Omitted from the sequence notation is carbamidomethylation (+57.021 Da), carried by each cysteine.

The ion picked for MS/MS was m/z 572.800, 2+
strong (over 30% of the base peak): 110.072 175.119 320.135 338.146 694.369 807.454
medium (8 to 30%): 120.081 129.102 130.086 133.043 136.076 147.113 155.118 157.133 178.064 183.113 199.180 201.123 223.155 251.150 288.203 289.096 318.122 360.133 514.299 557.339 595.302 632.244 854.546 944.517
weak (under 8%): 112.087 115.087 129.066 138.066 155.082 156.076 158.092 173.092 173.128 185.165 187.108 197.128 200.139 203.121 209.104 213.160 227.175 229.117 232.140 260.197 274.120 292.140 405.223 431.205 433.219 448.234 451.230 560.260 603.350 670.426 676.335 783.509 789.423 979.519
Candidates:
1. EAHLVFLCR - 99%
Modified residues: only the fixed ones
Bond coverage: 6 of 8
Stretches of unproven order: E1-A2, L7-C8
Fragment annotation: 175.119 [y1 +R]; 448.234 [y3 +LC]; 595.302 [y4 +F]; 694.369 [y5 +V]; 807.454 [y6 +L]; 944.517 [y7 +H]; 338.146 [b3 +EAH]; 451.230 [b4 +L]; 158.092 [y1-NH3]; 318.122 [y2-NH3]; 431.205 [y3-NH3]; 320.135 [b3-H2O]; 433.219 [b4-H2O]; 173.092 [a2]; 185.165 [internal LV-CO]; 209.104 [internal AH]; 213.160 [internal LV]; 223.155 [internal HL-CO]; 251.150 [internal HL]; 274.120 [internal LC]; 110.072 [imm. H]; 112.087 [imm. R-NH3]; 120.081 [imm. F]; 133.043 [imm. C(cam)]

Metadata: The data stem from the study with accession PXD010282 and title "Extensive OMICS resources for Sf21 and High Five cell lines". Organisms in this study: Spodoptera frugiperda and Trichoplusia ni. Conditions of this sample: strain: Sf21; material: cells; extract: tryptic peptides, high pH reversed-phase prefractionated; method: MaxQuant Andromeda peak list, HCD FTMS. The sample was digested using trypsin. Peaks come from MaxQuant's processed lists, in which most multiply charged fragments are given as 1+.